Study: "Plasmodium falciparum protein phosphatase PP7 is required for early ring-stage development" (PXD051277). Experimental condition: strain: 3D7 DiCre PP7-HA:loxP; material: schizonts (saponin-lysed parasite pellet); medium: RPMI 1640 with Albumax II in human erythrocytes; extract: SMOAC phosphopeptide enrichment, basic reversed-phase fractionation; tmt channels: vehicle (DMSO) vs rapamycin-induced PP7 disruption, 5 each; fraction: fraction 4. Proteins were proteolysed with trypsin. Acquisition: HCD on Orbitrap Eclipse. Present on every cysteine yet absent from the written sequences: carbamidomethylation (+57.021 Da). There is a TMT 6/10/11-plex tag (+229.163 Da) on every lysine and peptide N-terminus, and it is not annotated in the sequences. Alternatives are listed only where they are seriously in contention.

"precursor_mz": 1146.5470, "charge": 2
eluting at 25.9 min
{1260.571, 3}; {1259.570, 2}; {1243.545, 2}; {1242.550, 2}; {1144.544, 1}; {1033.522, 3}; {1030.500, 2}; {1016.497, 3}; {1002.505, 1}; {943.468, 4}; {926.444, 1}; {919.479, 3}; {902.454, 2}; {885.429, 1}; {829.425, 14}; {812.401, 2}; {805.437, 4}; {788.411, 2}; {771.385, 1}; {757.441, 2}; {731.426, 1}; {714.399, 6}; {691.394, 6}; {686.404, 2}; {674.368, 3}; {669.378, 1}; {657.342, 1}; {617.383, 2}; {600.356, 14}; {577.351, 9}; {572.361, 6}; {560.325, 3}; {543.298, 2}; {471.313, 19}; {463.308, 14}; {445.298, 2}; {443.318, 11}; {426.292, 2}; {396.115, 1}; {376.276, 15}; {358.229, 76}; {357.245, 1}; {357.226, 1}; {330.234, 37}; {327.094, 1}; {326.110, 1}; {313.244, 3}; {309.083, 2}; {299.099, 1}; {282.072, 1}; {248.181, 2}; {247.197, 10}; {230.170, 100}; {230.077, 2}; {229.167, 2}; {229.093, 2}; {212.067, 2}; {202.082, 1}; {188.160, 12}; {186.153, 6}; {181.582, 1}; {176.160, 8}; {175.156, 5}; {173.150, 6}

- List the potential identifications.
  QIENDNSNDNNNNNSK
Match probability: 0.99

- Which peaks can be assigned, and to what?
  230.170  intact tag
358.229  b1
330.234  a1
471.313  b2
376.276  y1
600.356  b3
463.308  y2
829.425  b5
443.318  a2
577.351  y3
714.399  b4
691.394  y4
572.361  a3
943.468  b6
805.437  y5
1033.522  y7
1260.571  b9 isotope
560.325  y3-NH3
919.479  y6
1016.497  y7-NH3
674.368  y4-NH3
812.401  b5-NH3
788.411  y5-NH3
230.077  int(ND)
686.404  a4
229.093  int(NN)
1259.570  b9
1030.500  b7
445.298  y2-H2O
1243.545  b9-NH3 isotope
902.454  y6-NH3
1242.550  b9-NH3
1002.505  a7
926.444  b6-NH3
202.082  int(NS)
1144.544  b8

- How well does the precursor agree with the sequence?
  Calc. m/z 1146.5463, error +0.6 ppm.

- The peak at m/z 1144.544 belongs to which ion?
  The peak at m/z 1144.544 is b8: the first 8 residues (QIENDNSN), charge 1+.

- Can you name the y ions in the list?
  y1, y2, y3, y4, y5, y6 and y7.